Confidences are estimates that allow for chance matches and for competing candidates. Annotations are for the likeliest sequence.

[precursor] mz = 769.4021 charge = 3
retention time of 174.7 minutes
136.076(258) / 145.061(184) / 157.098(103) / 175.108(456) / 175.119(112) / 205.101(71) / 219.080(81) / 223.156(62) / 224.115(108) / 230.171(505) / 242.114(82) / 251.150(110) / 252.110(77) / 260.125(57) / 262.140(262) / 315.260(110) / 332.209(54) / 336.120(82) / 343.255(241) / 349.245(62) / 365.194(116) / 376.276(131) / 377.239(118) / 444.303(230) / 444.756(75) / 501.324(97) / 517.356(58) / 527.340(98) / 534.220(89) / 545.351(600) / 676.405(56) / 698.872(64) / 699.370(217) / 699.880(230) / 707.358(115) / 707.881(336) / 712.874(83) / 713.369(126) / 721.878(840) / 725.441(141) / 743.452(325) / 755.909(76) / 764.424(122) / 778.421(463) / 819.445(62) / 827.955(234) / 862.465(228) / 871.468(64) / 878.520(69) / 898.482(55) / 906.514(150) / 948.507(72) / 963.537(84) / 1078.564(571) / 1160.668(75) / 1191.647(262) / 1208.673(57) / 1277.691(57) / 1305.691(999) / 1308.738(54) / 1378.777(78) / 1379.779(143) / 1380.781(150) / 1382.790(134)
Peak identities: y2 +GV at 175.108 | y3 +S at 262.140 | b1 +(+229.16)-L at 343.255 | b2 +T at 444.303 | b3 +T at 545.351 | b5 +PT at 743.452 | b6 +Y at 906.514 | b7 +G at 963.537 | b8 +D at 1078.564 | b9 +L at 1191.647 | b10 +N at 1305.691 | b11^2 +H at 721.878 | b12^2 +L at 778.421 | b13^2 +V at 827.955 | b14^2 +S at 871.468 | y2-18 at 157.098 | b3-18 at 527.340 | b5-18 at 725.441 | b11-18^2 at 712.874 | b11-17^2 at 713.369 | b13-17^2 at 819.445 | b14-18^2 at 862.465 | b15-17^2 at 898.482 | b16-18^2 at 948.507 | a1 at 315.260 | a3 at 517.356 | a6 at 878.520 | a10 at 1277.691 | internal-SG at 145.061 | internal-MS at 219.080 | internal-HL-28 at 223.156 | internal-NH-28 at 224.115 | internal-SAT-18 at 242.114 | internal-HL at 251.150 | internal-NH at 252.110 | internal-SAT at 260.125 | internal-YGD at 336.120 | internal-LNH at 365.194 | internal-PTYGD at 534.220 | immonium Y at 136.076 | whole tag at 230.171
Potential peptides:
1. (+229.16)-LTTPTYGDLNHLVSATMSGV, 99%
Chemical formula: C98[13C]4H165N24[15N]O33S
Error: +0.8 ppm
Share of listed intensity explained: 77%
Measured neutral mass: 2305.184 Da
Residues whose order the peaks leave open: P4-T5, A15-M17, G19-V20

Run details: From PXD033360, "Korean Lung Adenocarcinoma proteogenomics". The sample was sourced from Homo sapiens. The digestion used trypsin. MS/MS on Q Exactive, fragmentation by HCD.